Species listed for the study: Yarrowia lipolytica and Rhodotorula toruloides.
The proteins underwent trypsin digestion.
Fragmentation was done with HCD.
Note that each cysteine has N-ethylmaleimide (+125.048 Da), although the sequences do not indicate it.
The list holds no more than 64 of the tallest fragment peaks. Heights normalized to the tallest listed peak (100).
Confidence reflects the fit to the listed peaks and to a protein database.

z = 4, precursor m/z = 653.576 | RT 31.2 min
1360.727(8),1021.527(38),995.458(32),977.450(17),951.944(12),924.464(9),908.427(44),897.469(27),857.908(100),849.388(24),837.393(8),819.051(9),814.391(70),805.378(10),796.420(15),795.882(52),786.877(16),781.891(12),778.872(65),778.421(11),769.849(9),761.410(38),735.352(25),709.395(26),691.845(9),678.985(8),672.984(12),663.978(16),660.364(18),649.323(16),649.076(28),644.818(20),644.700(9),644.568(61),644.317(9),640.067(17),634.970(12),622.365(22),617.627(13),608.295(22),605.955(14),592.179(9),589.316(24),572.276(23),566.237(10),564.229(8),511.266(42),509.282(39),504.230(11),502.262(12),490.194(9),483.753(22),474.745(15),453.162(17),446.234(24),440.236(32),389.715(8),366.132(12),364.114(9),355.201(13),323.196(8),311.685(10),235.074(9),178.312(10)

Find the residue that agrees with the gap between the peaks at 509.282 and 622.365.
The residue matching the gap of 113.083 is leucine or isoleucine (L/I), residue mass 113.084.

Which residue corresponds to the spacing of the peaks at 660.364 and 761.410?
A difference of 101.046 is observed; it matches threonine (T), residue mass 101.048.

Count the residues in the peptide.
25 residues in total.

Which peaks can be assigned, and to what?
311.685: b6++ | 355.201: b7++ | 389.715: b8-H2O++ | 440.236: b9-H2O++ | 446.234: y4 | 483.753: b10-H2O++ | 502.262: y9-H2O++ | 509.282: b5 | 511.266: y9++ | 572.276: y16+++ | 605.955: y17+++ | 617.627: b18+++ | 622.365: b6 | 634.970: y18+++ | 649.076: p-H2O++++ | 649.323: p-NH3++++ | 660.364: y6 | 663.978: y19+++ | 691.845: y12++ | 709.395: b7 | 735.352: y13++ | 761.410: y7 | 778.421: b8-H2O | 778.872: y14++ | 786.877: b16-H2O++ | 795.882: b16++ | 796.420: b8 | 805.378: y15-H2O++ | 814.391: y15++ | 819.051: y24+++ | 849.388: y16-NH3++ | 857.908: y16++ | 897.469: b9 | 908.427: y17++ | 924.464: y8 | 951.944: y18++ | 995.458: y19++ | 1021.527: y9

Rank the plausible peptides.
1. RPPSALSSTSASSHSHPYTTLSSPR [0.99]

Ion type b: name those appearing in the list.
b5, b6, b7, b8, b9, b16 and b18.

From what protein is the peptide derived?
BY PROTMAP: gi|647401139|emb|CDR47172.1| RHTO0S14e00188g1_1 [Rhodosporidium toruloides] (FGENESH: predicted gene_2.506, A0A0K3CE67, Rhodotorula toruloides), residues 129 to 153.

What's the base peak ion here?
That's y16++ at m/z 857.908, in other words the last 16 residues (SASSHSHPYTTLSSPR), charge 2+.

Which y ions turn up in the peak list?
y4, y6, y7, y8, y9, y12, y13, y14, y15, y16, y17, y18, y19 and y24.